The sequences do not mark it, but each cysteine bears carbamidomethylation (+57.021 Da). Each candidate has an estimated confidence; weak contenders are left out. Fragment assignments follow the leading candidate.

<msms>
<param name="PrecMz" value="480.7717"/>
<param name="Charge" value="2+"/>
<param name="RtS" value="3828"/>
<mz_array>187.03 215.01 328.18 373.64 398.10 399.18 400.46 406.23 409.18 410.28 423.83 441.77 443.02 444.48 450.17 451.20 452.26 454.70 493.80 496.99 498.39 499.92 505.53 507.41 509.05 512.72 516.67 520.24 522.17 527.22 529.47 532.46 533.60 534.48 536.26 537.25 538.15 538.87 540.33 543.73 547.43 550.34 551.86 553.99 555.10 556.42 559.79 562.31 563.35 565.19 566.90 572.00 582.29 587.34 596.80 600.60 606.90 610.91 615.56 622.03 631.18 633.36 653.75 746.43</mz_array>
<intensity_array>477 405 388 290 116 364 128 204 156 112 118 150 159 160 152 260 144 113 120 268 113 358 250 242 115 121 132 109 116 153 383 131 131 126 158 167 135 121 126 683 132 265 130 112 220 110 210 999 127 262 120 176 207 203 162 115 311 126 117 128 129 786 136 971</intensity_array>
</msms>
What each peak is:
m/z 187.03: a2
m/z 215.01: b2
m/z 328.18: b3
m/z 399.18: b4
m/z 406.23: y4
m/z 537.25: b6-H2O
m/z 562.31: y6
m/z 563.35: y6 isotope
m/z 633.36: y7
m/z 746.43: y8
First choice: DVLAGVTASK - 99%
Elemental formula: C41H73N11O15
Calculated monoisotopic mass: 959.5288 Da
Mass error: +0.1 ppm
Explained intensity: 34%
Backbone bonds with an ion: 4 of 9
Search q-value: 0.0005
From protein: Uncharacterized trans-sulfuration enzyme C23A1.14c (SPAC23A1.14c, O42851)
Precursor neutral mass: 959.529 Da
Order not shown by the fragments: D1-V2, G5-V6, T7-K10

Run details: The sample originates from Schizosaccharomyces pombe OY26. Sample details: strain: oy26; material: whole cell lysate; extract: in-gel digest with AspN. The sample was digested using Asp-N. MS instrument: LTQ Orbitrap Elite | fragmentation: CID. Fragment masses are of low resolution, good to about 0.5 m/z.